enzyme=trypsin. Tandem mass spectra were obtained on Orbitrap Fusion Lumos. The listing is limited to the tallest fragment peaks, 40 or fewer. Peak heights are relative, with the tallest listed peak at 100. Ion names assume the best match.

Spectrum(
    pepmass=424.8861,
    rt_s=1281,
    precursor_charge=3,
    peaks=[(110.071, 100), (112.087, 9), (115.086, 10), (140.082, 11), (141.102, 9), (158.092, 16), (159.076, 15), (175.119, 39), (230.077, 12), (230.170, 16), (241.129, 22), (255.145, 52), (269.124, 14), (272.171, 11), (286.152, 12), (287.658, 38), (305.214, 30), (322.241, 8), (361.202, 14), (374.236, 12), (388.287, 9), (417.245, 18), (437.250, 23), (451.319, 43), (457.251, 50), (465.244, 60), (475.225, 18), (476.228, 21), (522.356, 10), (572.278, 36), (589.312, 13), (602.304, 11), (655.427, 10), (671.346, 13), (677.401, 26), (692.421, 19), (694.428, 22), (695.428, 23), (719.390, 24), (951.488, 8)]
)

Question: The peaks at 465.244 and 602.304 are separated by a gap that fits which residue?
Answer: The separation is 137.060, consistent with histidine (H) at residue mass 137.059.

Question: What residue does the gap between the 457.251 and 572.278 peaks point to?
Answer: Measured gap 115.027 versus residue mass 115.027: a match to aspartate (D).

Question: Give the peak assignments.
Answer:
y1 +R	175.119
y2 +P	272.171
y5 +GGA	457.251
y6 +D	572.278
y7 +V	671.346
b1 +[TMTpro]-C[Carbamidomethyl]	465.244
b2 +H	602.304
y1-NH3	158.092
y2-NH3	255.145
a1	437.250
DGG internal	230.077
immonium H	110.071
immonium R-NH3	112.087
intact tag	305.214

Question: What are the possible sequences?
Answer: [TMTpro]-C[Carbamidomethyl]HVDGGAPR
Reliability: 0.99

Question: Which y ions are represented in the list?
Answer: y1, y2, y5, y6 and y7.

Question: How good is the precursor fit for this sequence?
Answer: Referenced to the computed m/z of 424.8861, the error is -0.1 ppm.